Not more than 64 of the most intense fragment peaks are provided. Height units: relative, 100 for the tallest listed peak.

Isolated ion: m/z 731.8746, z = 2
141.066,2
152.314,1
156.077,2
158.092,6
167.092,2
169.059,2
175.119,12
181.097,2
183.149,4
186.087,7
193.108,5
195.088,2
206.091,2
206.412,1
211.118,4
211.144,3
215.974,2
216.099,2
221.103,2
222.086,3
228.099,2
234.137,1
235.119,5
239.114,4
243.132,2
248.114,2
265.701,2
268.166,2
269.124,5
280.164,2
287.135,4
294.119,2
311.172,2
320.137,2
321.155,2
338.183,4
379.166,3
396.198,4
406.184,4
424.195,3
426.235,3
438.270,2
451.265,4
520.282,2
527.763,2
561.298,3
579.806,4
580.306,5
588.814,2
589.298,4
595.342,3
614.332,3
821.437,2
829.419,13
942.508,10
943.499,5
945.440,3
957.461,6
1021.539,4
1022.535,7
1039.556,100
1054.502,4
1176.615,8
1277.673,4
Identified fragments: 175.119 -> y1 +R, 338.183 -> y2 +Y, 451.265 -> y3 +L, 614.332 -> y4 +Y, 829.419 -> y6 +SQ, 942.508 -> y7 +L, 1039.556 -> y8 +P, 520.282 -> y8^2, 1176.615 -> y9 +H, 588.814 -> y9^2, 1277.673 -> y10 +T, 186.087 -> b2 +NA, 287.135 -> b3 +T, 424.195 -> b4 +H, 321.155 -> y2-NH3, 1021.539 -> y8-H2O, 1022.535 -> y8-NH3, 579.806 -> y9-H2O^2, 580.306 -> y9-NH3^2, 169.059 -> b2-NH3, 269.124 -> b3-H2O, 406.184 -> b4-H2O, 158.092 -> a2, 396.198 -> a4, 183.149 -> internal PL-CO, 211.118 -> internal TH-CO, 211.144 -> internal PL, 216.099 -> internal SQ, 221.103 -> internal TH-H2O, 235.119 -> internal HP, 239.114 -> internal TH, 426.235 -> internal PLSQ, 589.298 -> internal PLSQY
Proposed sequence: NATHPLSQYLYR
Probability: 99%
Also possible: n/a
Modified residues: none | Monoisotopic mass: 1461.7365 Da | Intensity explained: 76% | Bonds covered: 9 of 11 | Residues whose order the peaks leave open: N1-A2, S7-Q8

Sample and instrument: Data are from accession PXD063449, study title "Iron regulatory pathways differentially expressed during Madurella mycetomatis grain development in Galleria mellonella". The sample derives from Madurella mycetomatis. Sample details: strain: MM55; material: mycelia; treatment: iron limitation; time: 7 days; medium: iron-deplete yeast nitrogen base with glucose and glutamine, pH 6.5; extract: SDS lysate, FASP tryptic digest. The protease here was trypsin. Instrument: Q Exactive, HCD.